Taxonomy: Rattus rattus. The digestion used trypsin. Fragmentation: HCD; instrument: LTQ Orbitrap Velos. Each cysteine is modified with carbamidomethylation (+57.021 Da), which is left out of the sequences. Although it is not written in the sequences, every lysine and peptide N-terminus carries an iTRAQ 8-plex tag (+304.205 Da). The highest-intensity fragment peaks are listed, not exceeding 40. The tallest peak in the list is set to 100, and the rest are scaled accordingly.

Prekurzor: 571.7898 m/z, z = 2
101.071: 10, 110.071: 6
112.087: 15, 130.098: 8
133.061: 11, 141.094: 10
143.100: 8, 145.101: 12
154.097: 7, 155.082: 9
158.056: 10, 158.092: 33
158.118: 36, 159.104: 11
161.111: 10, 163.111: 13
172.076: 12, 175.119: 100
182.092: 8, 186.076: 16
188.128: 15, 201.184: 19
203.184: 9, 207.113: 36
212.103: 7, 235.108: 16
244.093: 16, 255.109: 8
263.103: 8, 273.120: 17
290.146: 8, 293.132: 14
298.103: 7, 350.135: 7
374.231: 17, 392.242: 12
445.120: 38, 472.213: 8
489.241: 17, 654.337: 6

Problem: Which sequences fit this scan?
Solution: SFDQADR (secure)

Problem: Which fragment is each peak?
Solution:
* 101.071 = imm Q
* 112.087 = imm R-NH3
* 158.092 = y1-NH3
* 175.119 = y1
* 273.120 = y2-NH3
* 290.146 = y2
* 392.242 = b1
* 472.213 = y4-NH3
* 489.241 = y4
* 654.337 = b3

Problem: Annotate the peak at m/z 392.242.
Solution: At m/z 392.242 the ion is b1, which denotes the first residue (S), charge 1+.